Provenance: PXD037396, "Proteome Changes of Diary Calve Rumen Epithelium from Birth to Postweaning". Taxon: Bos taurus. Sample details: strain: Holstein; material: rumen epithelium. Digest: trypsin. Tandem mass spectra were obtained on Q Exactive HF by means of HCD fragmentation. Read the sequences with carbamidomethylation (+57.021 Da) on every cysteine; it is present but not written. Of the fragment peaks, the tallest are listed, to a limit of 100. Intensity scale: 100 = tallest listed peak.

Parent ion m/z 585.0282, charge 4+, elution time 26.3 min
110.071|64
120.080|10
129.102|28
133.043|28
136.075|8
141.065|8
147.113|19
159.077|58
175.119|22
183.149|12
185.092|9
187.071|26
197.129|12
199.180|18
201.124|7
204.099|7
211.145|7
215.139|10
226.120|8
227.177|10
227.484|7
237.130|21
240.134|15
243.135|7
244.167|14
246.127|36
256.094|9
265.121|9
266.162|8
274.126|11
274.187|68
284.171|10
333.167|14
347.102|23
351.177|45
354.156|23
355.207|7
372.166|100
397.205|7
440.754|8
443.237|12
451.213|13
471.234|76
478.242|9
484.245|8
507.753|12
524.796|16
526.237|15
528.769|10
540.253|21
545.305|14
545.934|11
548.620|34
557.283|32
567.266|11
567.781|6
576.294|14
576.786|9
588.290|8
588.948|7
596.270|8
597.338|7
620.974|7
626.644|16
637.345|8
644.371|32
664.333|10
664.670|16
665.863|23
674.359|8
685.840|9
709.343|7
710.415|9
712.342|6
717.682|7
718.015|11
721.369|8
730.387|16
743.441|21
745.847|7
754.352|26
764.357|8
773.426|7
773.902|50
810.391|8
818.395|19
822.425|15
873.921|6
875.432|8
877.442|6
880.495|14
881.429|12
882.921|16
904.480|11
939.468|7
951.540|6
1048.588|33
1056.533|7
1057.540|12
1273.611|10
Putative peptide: DACIIEKGEEQCGHLIEAHK [very high, 99%]
PTMs: only the fixed ones
Cleavages seen: 12 of 19
Measured neutral mass: 2336.084 Da
Peak identities: immonium H at 110.071; y1-H2O at 129.102; immonium C(cam) at 133.043; y1 at 147.113; a2 at 159.077; b2 at 187.071; y2-H2O at 266.162; y2 at 284.171; b3 at 347.102; y3 at 355.207; y4 at 484.245; y14(3+) at 545.934; y10-NH3(2+) at 588.290; y15(3+) at 588.948; y5 at 597.338; y16(3+) at 626.644; y17(3+) at 664.333; y17(3+) iso1 at 664.670; y6 at 710.415; y18(3+) at 717.682; y18(3+) iso1 at 718.015; y13(2+) at 754.352; y14(2+) at 818.395; y15-H2O(2+) at 873.921; y15(2+) at 882.921; y16(2+) at 939.468